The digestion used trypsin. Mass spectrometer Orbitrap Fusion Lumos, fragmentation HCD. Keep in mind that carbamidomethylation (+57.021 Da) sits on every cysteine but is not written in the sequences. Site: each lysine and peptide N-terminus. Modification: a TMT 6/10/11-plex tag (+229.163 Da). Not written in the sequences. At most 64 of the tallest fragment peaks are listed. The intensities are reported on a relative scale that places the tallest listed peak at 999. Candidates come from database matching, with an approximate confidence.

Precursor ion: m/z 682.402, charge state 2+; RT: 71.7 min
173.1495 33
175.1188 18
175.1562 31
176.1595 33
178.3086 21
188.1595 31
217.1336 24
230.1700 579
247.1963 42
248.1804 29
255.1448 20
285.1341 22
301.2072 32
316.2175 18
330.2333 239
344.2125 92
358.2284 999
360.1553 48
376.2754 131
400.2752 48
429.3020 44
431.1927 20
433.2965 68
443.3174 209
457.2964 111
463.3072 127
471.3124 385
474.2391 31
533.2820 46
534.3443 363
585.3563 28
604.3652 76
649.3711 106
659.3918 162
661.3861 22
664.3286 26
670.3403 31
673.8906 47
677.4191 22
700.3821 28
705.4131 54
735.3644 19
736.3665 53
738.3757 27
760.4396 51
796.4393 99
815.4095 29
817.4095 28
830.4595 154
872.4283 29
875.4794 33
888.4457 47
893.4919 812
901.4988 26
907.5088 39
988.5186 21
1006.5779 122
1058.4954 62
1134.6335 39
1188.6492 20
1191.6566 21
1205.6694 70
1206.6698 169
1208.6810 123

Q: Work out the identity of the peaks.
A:
| m/z | ion |
|---|---|
| 376.2754 | y_1 +K |
| 463.3072 | y_2 +S |
| 534.3443 | y_3 +A |
| 649.3711 | y_4 +D |
| 796.4393 | y_5 +F |
| 893.4919 | y_6 +P |
| 1006.5779 | y_7 +I |
| 358.2284 | b_1 +Q |
| 471.3124 | b_2 +I |
| 830.4595 | b_5 +PFD |
| 901.4988 | b_6 +A |
| 875.4794 | y_6-H2O |
| 330.2333 | a_1 |
| 443.3174 | a_2 |
| 673.8906 | prec-NH3²⁺ |
| 360.1553 | internal PFD |
| 431.1927 | internal PFDA |
| 230.1700 | whole tag |

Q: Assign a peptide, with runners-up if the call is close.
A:
* QIPFDASK - 99%

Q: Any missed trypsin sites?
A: It has none.